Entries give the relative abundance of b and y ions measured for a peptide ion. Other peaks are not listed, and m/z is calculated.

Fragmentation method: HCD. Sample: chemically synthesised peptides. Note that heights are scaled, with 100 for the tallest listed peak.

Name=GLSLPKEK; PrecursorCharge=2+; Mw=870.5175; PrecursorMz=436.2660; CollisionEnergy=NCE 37
# m/z	intensità	assegnazione
147.113	5	y1
171.113	31	b2
251.155	4	y4^2+
258.145	39	b3
276.155	26	y2
404.250	13	y3
468.282	2	b5
501.303	100	y4
596.377	1	b6
614.387	7	y5
701.419	21	y6

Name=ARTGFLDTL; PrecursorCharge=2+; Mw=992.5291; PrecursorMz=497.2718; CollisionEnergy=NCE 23
# m/z	intensità	assegnazione
132.102	54	y1
228.146	5	b2
233.150	50	y2
323.687	5	b6^2+
329.193	1	b3
348.177	9	y3
381.201	11	b7^2+
386.215	1	b4
431.725	57	b8^2+
461.261	2	y4
533.283	23	b5
646.367	53	b6
761.394	100	b7
766.398	3	y7
862.442	79	b8

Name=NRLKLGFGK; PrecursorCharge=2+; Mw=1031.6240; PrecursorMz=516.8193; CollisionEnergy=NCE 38
# m/z	intensità	assegnazione
147.113	77	y1
204.134	100	y2
271.151	22	b2
341.722	4	b6^2+
351.203	21	y3
384.235	11	b3
408.224	30	y4
415.256	3	b7^2+
512.330	37	b4
521.308	15	y5
625.414	17	b5
682.436	36	b6
762.487	10	y7
829.504	24	b7
886.526	24	b8

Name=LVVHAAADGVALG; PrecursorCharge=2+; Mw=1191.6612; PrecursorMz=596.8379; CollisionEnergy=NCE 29
# m/z	intensità	assegnazione
189.123	56	y2
213.160	2	b2
260.160	11	y3
389.216	1	b8^2+
417.727	17	b9^2+
449.287	5	b4
467.261	28	b10^2+
502.780	14	b11^2+
520.324	10	b5
591.361	9	b6
662.398	9	b7
777.425	10	b8
834.447	57	b9
933.515	53	b10
1004.552	100	b11

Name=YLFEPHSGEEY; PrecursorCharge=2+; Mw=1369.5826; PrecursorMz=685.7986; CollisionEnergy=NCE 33
# m/z	intensità	assegnazione
182.081	16	y1
277.155	37	b2
311.124	2	y2
424.223	3	b3
584.220	5	y5
721.279	21	y6
787.377	2	b6
818.332	100	y7
947.374	9	y8
1060.473	4	b9
1094.443	48	y9
1189.516	5	b10
1207.527	9	y10

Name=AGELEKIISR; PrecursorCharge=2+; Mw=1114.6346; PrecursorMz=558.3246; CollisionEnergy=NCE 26
# m/z	intensità	assegnazione
129.066	16	b2
175.119	20	y1
258.108	66	b3
262.151	29	y2
371.193	28	b4
373.232	4	y6^2+
375.235	51	y3
429.774	63	y7^2+
488.319	83	y4
494.295	47	y8^2+
500.235	32	b5
522.806	70	y9^2+
616.414	99	y5
628.330	12	b6
741.414	33	b7
745.457	100	y6
854.498	18	b8
858.541	40	y7
941.530	12	b9

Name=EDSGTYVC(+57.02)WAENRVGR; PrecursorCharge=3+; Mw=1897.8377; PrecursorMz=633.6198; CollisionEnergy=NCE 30
# m/z	intensità	assegnazione
175.119	4	y1
245.077	10	b2
301.180	6	y5^2+
331.209	2	y3
365.701	4	y6^2+
401.220	8	y7^2+
494.260	20	y8^2+
574.275	92	y9^2+
601.353	3	y5
623.809	97	y10^2+
705.341	100	y11^2+
755.865	34	y12^2+
784.375	38	y13^2+
827.891	60	y14^2+
885.405	14	y15^2+

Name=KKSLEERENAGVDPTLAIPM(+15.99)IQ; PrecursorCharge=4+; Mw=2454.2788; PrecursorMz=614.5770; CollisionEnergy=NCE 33
# m/z	intensità	assegnazione
129.102	26	b2^2+
147.076	61	y1
257.197	7	b2
260.160	22	y2
395.879	2	b10^3+
407.196	3	y3
414.886	2	b11^3+
486.251	10	b13^3+
504.249	100	y4
518.602	2	b14^3+
552.285	4	b15^3+
586.356	2	b5
589.979	2	b16^3+
593.315	5	b10^2+
613.658	3	b17^3+
617.333	11	y5
621.826	16	b11^2+
671.358	24	b12^2+
688.370	2	y6
728.873	97	b13^2+
770.411	2	b21^3+
777.400	7	b14^2+
801.454	1	y7
827.923	38	b15^2+
884.465	13	b16^2+
919.984	24	b17^2+
976.526	8	b18^2+
1114.581	1	y10
1341.708	1	y13

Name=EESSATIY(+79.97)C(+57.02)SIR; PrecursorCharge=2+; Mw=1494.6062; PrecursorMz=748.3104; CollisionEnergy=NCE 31
# m/z	intensità	assegnazione
175.119	18	y1
259.092	17	b2
288.203	3	y2
346.124	3	b3
375.235	5	y3
433.157	1	b4
446.193	5	y6^2+
496.717	8	y7^2+
535.266	15	y4
778.295	86	y5
891.379	57	y6
992.427	100	y7
1063.464	33	y8
1150.496	19	y9
1237.528	27	y10

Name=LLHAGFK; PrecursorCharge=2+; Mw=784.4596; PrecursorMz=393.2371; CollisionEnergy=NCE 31
# m/z	intensità	assegnazione
147.113	31	y1
227.175	9	b2
280.153	98	y5^2+
294.181	10	y2
336.695	30	y6^2+
351.203	42	y3
364.234	17	b3
422.240	79	y4
435.271	3	b4
492.293	6	b5
559.299	100	y5
639.361	2	b6
672.383	47	y6

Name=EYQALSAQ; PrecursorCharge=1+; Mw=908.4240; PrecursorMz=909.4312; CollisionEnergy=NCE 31
# m/z	intensità	assegnazione
147.076	28	y1
218.114	30	y2
293.113	18	b2
305.146	15	y3
418.230	18	y4
421.172	87	b3
492.209	100	b4
605.293	27	b5
692.325	8	b6